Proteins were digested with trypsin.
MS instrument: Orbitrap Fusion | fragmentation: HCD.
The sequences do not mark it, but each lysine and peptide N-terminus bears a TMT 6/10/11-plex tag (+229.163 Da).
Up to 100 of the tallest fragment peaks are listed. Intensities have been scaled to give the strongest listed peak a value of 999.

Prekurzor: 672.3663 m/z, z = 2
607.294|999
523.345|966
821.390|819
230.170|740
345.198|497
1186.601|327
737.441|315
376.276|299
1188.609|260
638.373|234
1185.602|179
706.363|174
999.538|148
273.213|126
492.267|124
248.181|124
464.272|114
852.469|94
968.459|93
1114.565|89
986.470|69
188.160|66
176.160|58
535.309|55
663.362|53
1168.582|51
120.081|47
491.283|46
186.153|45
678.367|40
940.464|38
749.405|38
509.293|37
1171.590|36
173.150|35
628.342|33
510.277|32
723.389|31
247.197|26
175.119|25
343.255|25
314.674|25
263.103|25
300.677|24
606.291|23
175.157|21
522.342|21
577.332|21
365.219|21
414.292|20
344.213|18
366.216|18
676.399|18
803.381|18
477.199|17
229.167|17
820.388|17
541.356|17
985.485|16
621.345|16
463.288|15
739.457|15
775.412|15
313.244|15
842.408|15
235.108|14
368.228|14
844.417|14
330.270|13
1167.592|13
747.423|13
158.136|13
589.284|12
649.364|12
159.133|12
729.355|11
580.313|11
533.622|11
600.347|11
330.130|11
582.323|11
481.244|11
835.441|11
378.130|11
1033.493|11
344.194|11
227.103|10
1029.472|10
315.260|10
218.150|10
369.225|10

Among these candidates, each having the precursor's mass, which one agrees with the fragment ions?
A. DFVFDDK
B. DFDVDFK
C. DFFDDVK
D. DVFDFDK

Option B: DFDVDFK. The number of matched b and y ions is 6 for A, 13 for B, 6 for C and 6 for D.

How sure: 99%
Assignments: {"120.081": "F immonium", "230.170": "cleaved tag", "235.108": "internal FD-CO", "263.103": "internal FD", "330.130": "internal DVD", "345.198": "b1", "369.225": "y4²⁺", "376.276": "y1", "464.272": "a2", "477.199": "internal FDVD", "492.267": "b2", "523.345": "y2", "589.284": "b3-H2O", "607.294": "b3", "621.345": "y3-NH3", "638.373": "y3", "663.362": "precursor-H2O²⁺", "678.367": "a4", "706.363": "b4", "737.441": "y4", "803.381": "b5-H2O", "821.390": "b5", "835.441": "y5-NH3", "852.469": "y5", "940.464": "a6", "968.459": "b6", "999.538": "y6"}